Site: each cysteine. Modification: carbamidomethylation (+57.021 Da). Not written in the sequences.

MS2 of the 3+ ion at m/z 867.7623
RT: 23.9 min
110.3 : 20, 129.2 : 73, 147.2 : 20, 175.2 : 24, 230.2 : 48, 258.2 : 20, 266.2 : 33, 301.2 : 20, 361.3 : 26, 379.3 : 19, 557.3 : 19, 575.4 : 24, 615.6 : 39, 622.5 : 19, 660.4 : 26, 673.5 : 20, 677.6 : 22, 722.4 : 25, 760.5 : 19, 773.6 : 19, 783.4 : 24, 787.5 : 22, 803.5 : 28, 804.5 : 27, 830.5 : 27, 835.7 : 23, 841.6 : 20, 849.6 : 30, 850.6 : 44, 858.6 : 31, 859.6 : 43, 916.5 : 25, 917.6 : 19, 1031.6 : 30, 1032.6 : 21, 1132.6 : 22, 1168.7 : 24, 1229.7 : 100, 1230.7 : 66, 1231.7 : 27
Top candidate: TQASKNGKDEVLTPTDENAEIGQR (90%)
Mods: none; Elemental formula: C106H177N33O43; Bond coverage: 10 of 23; Source protein: Metalloendopeptidase (A0A913XBV8); Taxon: Exaiptasia diaphana; Order not fixed by the main ion series: T1-Q2, S4-V11, L12-T13, A19-Q23
What each peak is:
110.3 : 20 = ?, 129.2 : 73 = ?, 147.2 : 20 = ?, 175.2 : 24 = y1+, 230.2 : 48 = b2+, 258.2 : 20 = ?, 266.2 : 33 = ?, 301.2 : 20 = b3+, 361.3 : 26 = ?, 379.3 : 19 = ?, 557.3 : 19 = ?, 575.4 : 24 = ?, 615.6 : 39 = y11++, 622.5 : 19 = ?, 660.4 : 26 = ?, 673.5 : 20 = y6+, 677.6 : 22 = ?, 722.4 : 25 = y13++, 760.5 : 19 = ?, 773.6 : 19 = ?, 783.4 : 24 = ?, 787.5 : 22 = y7+, 803.5 : 28 = ?, 804.5 : 27 = ?, 830.5 : 27 = ?, 835.7 : 23 = ?, 841.6 : 20 = ?, 849.6 : 30 = ?, 850.6 : 44 = ?, 858.6 : 31 = ?, 859.6 : 43 = ?, 916.5 : 25 = y8+, 917.6 : 19 = ?, 1031.6 : 30 = y9+, 1032.6 : 21 = y9+ isotope, 1132.6 : 22 = y10+, 1168.7 : 24 = ?, 1229.7 : 100 = y11+, 1230.7 : 66 = y11+ isotope, 1231.7 : 27 = ?

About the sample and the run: The origin of the sample is Exaiptasia diaphana. Sample details: material: host tissue fraction (symbionts removed). The proteins were cleaved with trypsin. Measured on Orbitrap Fusion Lumos (HCD). Low-resolution MS/MS; allow 0.5 m/z on fragment masses.